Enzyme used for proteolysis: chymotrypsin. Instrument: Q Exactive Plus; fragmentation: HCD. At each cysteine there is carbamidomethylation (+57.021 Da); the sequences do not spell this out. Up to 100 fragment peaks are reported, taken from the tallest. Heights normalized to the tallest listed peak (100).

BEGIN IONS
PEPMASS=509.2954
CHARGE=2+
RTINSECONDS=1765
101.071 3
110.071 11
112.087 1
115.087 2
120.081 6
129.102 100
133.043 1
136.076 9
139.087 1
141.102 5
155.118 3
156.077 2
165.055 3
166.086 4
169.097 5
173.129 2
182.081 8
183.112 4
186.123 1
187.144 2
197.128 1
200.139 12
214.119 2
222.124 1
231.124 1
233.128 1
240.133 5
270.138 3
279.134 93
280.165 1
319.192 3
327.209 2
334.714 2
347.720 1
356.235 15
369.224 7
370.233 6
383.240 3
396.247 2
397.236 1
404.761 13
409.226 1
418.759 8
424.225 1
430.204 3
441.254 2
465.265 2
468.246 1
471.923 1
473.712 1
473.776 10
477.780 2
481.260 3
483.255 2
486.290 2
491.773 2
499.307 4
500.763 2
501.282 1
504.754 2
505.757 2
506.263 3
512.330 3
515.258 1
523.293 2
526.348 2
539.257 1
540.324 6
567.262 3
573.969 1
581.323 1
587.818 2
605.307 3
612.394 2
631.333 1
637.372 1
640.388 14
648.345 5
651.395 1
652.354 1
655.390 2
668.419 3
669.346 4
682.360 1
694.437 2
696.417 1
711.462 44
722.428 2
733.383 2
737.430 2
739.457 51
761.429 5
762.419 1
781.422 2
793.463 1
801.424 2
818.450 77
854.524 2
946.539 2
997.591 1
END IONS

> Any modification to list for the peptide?
No, nothing to report.

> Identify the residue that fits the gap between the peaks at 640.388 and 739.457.
The difference is 99.069, which corresponds to valine (V), residue mass 99.068.

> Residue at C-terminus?
It is tyrosine (Y).

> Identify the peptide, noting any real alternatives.
1. AKGIRNVPY: 0.99

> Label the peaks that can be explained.
R-NH3 immonium	112.087
Y immonium	136.076
y_1	182.081
b_2-NH3	183.112
int KG	186.123
int VP	197.128
b_2	200.139
int NV	214.119
b_3-NH3	240.133
y_2	279.134
b_7++	370.233
b_8++	418.759
int GIRN	441.254
y_8-NH3++	465.265
y_8++	473.776
b_5	526.348
a_6	612.394
b_6	640.388
y_5	648.345
a_7	711.462
b_7-NH3	722.428
b_7	739.457
y_6	761.429
y_7-NH3	801.424
y_7	818.450
y_8	946.539